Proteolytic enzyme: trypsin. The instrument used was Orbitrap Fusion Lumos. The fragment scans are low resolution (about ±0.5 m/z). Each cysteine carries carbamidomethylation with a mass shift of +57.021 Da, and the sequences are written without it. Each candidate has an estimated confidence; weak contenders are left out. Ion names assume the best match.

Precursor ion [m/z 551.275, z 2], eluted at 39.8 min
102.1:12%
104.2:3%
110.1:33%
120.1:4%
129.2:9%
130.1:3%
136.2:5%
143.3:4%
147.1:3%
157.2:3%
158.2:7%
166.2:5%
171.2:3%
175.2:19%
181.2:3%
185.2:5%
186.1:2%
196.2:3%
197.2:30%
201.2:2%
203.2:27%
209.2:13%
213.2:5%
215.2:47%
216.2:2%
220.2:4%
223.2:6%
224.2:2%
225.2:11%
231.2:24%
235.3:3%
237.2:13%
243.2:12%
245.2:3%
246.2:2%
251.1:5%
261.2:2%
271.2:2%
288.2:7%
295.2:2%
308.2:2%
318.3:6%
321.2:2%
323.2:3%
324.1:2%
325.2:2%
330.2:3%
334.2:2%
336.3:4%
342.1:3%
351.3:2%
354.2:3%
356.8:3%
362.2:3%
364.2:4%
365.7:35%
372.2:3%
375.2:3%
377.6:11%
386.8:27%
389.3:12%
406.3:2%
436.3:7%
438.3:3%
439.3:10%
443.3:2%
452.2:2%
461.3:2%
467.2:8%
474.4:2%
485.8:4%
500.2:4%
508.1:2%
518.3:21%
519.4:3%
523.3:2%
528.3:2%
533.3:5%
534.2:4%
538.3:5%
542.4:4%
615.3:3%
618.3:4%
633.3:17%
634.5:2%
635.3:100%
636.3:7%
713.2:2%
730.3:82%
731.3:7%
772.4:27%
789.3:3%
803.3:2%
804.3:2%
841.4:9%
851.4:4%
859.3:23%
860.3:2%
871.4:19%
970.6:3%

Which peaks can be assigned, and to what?
mz,ion
175.2,y1
288.2,y2
389.3,y3
518.3,y4
633.3,y5
730.3,y6
365.7,y6^2+
859.3,y7
243.2,b2
713.2,b6
271.2,y2-17
500.2,y4-18
615.3,y5-18
841.4,y7-18
225.2,b2-18
354.2,b3-18
102.1,a1
215.2,a2
519.4,y4 isotope
731.3,y6 isotope
860.3,y7 isotope

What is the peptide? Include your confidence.
#1 EIEPDETLR	secure

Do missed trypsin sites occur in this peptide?
There are none.

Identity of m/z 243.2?
The m/z 243.2 peak is b2, meaning the first 2 residues (EI), charge 1+.